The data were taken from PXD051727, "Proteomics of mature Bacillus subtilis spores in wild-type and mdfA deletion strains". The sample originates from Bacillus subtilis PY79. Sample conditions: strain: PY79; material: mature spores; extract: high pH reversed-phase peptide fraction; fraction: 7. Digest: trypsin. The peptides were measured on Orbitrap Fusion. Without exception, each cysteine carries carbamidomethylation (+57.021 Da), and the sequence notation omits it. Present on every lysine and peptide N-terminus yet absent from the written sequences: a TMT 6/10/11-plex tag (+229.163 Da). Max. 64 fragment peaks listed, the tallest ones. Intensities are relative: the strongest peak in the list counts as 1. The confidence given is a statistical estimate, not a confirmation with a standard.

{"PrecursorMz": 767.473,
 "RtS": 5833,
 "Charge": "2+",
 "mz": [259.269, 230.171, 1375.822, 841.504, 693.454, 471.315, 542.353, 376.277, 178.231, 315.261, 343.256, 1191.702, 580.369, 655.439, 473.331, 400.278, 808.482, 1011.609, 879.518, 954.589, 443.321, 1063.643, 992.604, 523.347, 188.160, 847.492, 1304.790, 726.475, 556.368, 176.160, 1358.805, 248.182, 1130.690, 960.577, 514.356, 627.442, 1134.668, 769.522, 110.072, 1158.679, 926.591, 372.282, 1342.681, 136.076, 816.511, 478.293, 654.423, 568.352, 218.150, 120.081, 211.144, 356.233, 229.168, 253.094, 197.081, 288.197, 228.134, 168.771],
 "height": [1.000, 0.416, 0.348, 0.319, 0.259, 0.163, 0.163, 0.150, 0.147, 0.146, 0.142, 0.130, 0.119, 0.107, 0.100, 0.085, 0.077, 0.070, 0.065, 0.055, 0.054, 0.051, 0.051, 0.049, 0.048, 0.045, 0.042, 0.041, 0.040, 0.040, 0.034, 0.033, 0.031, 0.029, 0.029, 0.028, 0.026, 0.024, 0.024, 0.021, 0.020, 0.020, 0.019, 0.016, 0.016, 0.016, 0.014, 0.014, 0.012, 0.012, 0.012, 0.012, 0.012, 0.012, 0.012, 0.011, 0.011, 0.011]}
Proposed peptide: IGAALADLGFK
Estimated confidence: 0.99
Elemental formula: C66[13C]8H122N14[15N]2O18
Theoretical neutral mass: 1532.9332 Da
Share of listed intensity explained: 57%
Bond coverage: 10 of 10
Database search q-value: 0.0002
Taxon: Bacillus subtilis
What each peak is: imm. F (120.081); tag ion (230.171); a1 (315.261); b1 (343.256); a2 (372.282); y1 (376.277); b2 (400.278); a3 (443.321); b3 (471.315); a4 (514.356); y2 (523.347); b4 (542.353); y3 (580.369); a5 (627.442); b5 (655.439); y4 (693.454); b6 (726.475); y5 (808.482); b7 (841.504); y6 (879.518); a8 (926.591); b8 (954.589); y7 (992.604); b9 (1011.609); y8 (1063.643); a10 (1130.690); y9 (1134.668); b10 (1158.679); y10 (1191.702)